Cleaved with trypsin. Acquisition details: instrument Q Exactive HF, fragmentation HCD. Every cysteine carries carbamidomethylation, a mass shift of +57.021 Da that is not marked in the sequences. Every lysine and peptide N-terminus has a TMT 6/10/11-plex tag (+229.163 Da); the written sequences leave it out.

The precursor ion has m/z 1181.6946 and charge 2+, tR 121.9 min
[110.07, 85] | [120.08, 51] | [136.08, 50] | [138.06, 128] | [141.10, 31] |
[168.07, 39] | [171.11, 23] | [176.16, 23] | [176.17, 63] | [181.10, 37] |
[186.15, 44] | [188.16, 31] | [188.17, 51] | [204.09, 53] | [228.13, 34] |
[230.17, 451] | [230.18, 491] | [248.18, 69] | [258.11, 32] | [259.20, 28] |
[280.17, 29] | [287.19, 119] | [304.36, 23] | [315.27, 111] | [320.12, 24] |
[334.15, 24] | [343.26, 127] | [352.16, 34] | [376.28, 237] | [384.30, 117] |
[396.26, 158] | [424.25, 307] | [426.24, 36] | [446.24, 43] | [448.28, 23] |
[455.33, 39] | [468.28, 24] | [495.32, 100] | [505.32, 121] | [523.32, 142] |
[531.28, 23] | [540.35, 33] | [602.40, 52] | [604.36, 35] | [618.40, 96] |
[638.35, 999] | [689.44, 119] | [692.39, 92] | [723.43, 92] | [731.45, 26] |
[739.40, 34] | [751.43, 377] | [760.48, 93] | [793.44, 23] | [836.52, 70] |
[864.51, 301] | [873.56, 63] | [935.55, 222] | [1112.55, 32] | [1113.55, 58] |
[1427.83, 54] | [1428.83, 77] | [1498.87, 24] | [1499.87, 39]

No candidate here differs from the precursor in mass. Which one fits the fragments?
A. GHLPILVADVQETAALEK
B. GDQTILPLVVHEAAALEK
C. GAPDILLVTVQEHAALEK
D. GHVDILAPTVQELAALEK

D, which is GHVDILAPTVQELAALEK. Ion types: b and y; matched: 8 for A, 6 for B, 6 for C and 15 for D.

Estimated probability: 99%
Peak labels: imm H (110.07), internal-VQ (228.13), cleaved tag (230.17), internal-QE (258.11), a1+ (259.20), b1+ (287.19), internal-HVD (352.16), y1+ (376.28), a2+ (396.26), b2+ (424.25), internal-PTVQ (426.24), a3+ (495.32), y2+ (505.32), b3+ (523.32), y3+ (618.40), b4+ (638.35), y4+ (689.44), a5+ (723.43), b5+ (751.43), y5+ (760.48), b13-NH3++ (793.44), a6+ (836.52), b6+ (864.51), y6+ (873.56), b7+ (935.55), y11+ (1427.83), y11+ isotope (1428.83), y12+ (1498.87), y12+ isotope (1499.87)